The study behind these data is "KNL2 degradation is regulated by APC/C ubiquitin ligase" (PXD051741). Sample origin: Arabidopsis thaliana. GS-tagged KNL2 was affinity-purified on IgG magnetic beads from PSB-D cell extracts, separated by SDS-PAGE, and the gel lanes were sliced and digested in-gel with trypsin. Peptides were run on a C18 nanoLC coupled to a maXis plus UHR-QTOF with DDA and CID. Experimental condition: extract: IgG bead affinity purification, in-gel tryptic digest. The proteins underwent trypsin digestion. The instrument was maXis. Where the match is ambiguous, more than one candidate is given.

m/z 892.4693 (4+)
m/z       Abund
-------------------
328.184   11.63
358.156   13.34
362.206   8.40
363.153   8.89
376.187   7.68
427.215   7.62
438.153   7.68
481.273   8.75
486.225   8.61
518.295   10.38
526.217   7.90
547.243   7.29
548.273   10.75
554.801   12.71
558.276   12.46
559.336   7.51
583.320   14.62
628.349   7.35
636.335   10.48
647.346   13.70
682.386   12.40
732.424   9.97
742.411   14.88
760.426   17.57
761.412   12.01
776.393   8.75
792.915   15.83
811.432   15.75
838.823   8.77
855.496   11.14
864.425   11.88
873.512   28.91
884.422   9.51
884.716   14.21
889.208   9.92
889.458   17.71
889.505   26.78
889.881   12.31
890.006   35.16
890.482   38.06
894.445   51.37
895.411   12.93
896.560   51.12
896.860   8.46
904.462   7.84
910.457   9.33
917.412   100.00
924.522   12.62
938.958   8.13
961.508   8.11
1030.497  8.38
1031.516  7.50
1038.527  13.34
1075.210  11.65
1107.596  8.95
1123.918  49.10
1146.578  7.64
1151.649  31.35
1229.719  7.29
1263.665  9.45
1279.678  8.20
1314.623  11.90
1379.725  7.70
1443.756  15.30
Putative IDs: {"VVEETFPHLLNIFNNLVHVENPSLEVADHIK": "90%"}
Molecular formula: C163H252N42O48
Precursor mass error: -2.5 ppm
Backbone bonds with an ion: 8 of 30
Ions assigned:
328.184  b(3)+
554.801  y(10)++
558.276  b(5)+
583.320  y(5)+
682.386  y(6)+
761.412  b(13)-H2O++
811.432  y(7)+
924.522  y(8)+
1279.678  b(11)+